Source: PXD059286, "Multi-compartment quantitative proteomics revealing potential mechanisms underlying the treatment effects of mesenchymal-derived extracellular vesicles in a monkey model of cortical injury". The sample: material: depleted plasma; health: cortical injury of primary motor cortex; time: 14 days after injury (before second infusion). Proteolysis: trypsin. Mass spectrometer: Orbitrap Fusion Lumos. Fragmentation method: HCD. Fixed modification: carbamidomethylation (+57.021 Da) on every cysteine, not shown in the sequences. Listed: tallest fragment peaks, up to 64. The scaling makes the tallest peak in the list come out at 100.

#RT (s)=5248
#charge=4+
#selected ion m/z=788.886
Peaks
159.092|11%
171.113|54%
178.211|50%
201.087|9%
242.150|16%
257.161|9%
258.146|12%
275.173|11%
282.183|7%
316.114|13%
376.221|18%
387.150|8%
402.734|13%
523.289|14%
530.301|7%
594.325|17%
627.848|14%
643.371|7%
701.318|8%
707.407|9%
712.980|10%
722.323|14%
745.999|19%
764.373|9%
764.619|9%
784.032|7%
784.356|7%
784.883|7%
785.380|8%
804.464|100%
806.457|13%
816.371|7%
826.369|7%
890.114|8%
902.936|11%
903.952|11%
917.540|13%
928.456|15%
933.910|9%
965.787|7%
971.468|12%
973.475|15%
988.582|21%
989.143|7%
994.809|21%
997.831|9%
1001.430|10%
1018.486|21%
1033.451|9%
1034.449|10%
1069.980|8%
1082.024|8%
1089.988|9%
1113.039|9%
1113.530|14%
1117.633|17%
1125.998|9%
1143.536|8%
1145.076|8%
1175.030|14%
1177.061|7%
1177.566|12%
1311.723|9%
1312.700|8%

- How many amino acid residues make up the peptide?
  The peptide has 28 residues.

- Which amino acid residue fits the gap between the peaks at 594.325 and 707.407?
  Difference 113.082, in line with leucine or isoleucine (L/I) (residue mass 113.084).

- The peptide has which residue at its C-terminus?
  Lysine (K)

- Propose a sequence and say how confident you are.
  * VAAEDWKKGDTFSCM[Oxidation]VGHEALPLAFTQK (0.99)

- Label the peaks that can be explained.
  y2 275.173 | y3 376.221 | y4 523.289 | y5 594.325 | y6 707.407 | y7 804.464 | y7²⁺ 402.734 | y8 917.540 | y9 988.582 | y10 1117.633 | y11²⁺ 627.848 | y12 1311.723 | y16²⁺ 902.936 | y20²⁺ 1113.039 | y21²⁺ 1177.061 | y26³⁺ 994.809 | y27³⁺ 1018.486 | b2 171.113 | b3 242.150 | b19³⁺ 722.323 | b20³⁺ 745.999 | b21²⁺ 1175.030 | y2-H2O 257.161 | y2-NH3 258.146 | y21-CH4SO²⁺ 1145.076 | internal-AE 201.087 | internal-ALP 282.183 | internal-AED 316.114 | internal-AAED 387.150 | internal-PLAFT 530.301 | imm W 159.092 | y21²⁺ isotope 1177.566

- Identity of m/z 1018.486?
  The peak at m/z 1018.486 comes from y27³⁺, that is, the last 27 residues (AAEDWKKGDTFSCMVGHEALPLAFTQK), charge 3+.